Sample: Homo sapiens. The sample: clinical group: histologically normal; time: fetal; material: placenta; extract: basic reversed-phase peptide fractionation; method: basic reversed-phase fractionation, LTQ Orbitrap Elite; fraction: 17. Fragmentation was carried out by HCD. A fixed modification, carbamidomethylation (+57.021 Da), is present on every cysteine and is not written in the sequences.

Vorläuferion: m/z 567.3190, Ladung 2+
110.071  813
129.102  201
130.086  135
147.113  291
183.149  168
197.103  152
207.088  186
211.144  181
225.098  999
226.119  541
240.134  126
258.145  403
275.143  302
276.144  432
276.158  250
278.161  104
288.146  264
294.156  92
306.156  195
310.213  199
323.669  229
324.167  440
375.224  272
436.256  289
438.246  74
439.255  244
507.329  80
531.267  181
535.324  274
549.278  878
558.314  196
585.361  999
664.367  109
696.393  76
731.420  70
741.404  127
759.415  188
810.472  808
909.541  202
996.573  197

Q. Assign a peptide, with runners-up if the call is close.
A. HSVPQPLVEK 0.99

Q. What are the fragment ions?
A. y1 (147.113), y2 (276.158), y3 (375.224), y5 (585.361), y7 (810.472), y8 (909.541), y9 (996.573), b2 (225.098), b3 (324.167), b5 (549.278), b5²⁺ (275.143), b6²⁺ (323.669), b7 (759.415), y1-H2O (129.102), y1-NH3 (130.086), y2-H2O (258.145), y6-NH3 (696.393), b2-H2O (207.088), b3-H2O (306.156), b5-H2O (531.267), b7-H2O (741.404), a2 (197.103), a7 (731.420), parent-H2O²⁺ (558.314), PL-CO internal (183.149), PL internal (211.144), PQ internal (226.119), PLV internal (310.213), PQPL internal (436.256), PLVE internal (439.255), PQPLV internal (535.324), PQPLVE internal (664.367), imm(H) (110.071)

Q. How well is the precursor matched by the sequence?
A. The calculated m/z equals 567.3193; accordingly, the error equals -0.5 ppm.

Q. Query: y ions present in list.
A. y1, y2, y3, y5, y7, y8 and y9.

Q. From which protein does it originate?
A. Cordon-bleu protein-like 1 (COBLL1, Q53SF7), residues 924 to 933.